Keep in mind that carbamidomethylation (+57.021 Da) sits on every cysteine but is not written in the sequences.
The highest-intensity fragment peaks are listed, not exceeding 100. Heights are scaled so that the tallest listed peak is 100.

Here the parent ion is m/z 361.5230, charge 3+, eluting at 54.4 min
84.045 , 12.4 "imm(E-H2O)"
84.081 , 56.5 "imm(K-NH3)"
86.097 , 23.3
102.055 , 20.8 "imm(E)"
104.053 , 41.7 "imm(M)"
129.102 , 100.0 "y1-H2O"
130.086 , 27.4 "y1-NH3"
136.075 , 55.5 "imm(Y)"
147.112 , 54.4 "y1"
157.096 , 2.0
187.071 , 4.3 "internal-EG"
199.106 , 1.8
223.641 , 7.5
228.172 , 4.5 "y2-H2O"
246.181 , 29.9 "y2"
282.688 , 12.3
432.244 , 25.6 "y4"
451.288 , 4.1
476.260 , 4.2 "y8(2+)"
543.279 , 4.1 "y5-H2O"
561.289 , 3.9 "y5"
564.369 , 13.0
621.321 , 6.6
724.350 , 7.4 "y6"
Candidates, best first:
- MKVYEGEVK: confident
Modified residues: none
Monoisotopic mass: 1081.5478 Da
Intensity explained: 87%
Backbone bonds with an ion: 6 of 8
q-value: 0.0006
Protein: Protein translocase subunit SecD (secD, Q88PL5)
Neutral mass: 1081.547 Da
Residues the ladder does not order: K2-V3, G6-E7

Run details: Sample from Pseudomonas putida KT2440. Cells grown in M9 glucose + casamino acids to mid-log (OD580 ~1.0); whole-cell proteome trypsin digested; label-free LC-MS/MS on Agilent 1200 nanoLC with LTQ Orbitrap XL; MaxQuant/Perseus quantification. Recorded for this sample: strain: PaW85 (KT2440 isogenic); material: whole cells; genotype: rluA deletion; medium: M9 glucose + casamino acids; time: mid-log phase. The protein sample was treated with trypsin for digestion. The peptides were measured on LTQ Orbitrap XL.